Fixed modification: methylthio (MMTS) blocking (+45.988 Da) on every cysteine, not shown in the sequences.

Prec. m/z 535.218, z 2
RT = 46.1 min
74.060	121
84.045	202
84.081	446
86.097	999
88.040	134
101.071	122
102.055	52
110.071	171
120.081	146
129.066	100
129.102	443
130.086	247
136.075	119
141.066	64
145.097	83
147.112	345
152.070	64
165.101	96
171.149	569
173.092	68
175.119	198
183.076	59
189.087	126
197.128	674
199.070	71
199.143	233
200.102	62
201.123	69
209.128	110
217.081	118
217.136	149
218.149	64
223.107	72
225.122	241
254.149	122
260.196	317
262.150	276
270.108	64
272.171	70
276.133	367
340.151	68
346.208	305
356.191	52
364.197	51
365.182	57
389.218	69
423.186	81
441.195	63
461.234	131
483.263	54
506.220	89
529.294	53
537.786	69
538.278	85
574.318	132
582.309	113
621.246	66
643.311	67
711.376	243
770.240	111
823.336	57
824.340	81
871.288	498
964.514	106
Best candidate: VVTCDEDSR
Confidence in the match: 0.99
Formula: C40H68N12O18S2
Calculated mass: 1068.4216 Da
Cleavages seen: 6 of 8
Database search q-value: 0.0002
Taxon: Saccharomyces cerevisiae
Fragment assignments: imm(T) = 74.060, imm(E-18) = 84.045, imm(D) = 88.040, imm(E) = 102.055, a2 = 171.149, y1 = 175.119, b2 = 199.143, y2 = 262.150, y4 = 506.220, y5 = 621.246, y6 = 770.240, y7 = 871.288

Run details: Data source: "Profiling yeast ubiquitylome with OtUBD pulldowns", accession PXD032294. Sample source (organism): Saccharomyces cerevisiae. Digestion protease: trypsin. Instrument = Q Exactive.